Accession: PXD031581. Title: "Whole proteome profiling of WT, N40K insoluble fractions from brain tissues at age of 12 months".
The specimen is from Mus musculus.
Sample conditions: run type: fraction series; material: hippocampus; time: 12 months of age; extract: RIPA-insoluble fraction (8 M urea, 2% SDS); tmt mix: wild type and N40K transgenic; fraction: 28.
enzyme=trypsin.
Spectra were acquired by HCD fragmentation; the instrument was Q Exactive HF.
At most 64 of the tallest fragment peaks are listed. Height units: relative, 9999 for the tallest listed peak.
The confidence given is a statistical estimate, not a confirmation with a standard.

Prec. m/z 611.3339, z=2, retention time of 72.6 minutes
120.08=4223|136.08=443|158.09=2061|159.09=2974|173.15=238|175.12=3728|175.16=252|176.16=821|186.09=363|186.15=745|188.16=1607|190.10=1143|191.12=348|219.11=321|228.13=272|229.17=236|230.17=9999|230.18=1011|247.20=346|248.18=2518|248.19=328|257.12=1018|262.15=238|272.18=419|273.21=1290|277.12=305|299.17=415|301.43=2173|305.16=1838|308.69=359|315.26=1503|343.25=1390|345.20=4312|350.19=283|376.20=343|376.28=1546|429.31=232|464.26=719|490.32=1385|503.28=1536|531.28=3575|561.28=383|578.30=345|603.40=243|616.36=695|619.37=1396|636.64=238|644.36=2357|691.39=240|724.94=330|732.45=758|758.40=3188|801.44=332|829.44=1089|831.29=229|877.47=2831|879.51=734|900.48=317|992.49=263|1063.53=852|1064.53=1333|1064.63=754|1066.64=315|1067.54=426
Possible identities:
#1 [TMT6plex]-DWINAAFR (confidence 0.99)
Modified residues: a TMT 6/10/11-plex tag on the N-terminus
Theoretical neutral mass: 1220.6505 Da
Share of listed intensity explained: 63%
Bond coverage: 7 of 7
From protein: Conserved oligomeric Golgi complex subunit 7 (Cog7, Q3UM29)
Organism: Mus musculus
Observed mass: 1220.653 Da
Order taken from the database: none
What each peak is:
230.17,whole tag
345.20,b1
120.08,imm F
175.12,y1
531.28,b2
758.40,b4
159.09,imm W
877.47,y7
644.36,b3
158.09,y1-NH3
305.16,y2-NH3
503.28,a2
829.44,b5
257.12,NAA internal
464.26,y4
616.36,a3
299.17,INA internal
561.28,y5-NH3
186.09,NA internal
191.12,AF-CO internal
578.30,y5
376.20,y3-NH3
801.44,a5
219.11,AF internal
900.48,b6
228.13,IN internal
691.39,y6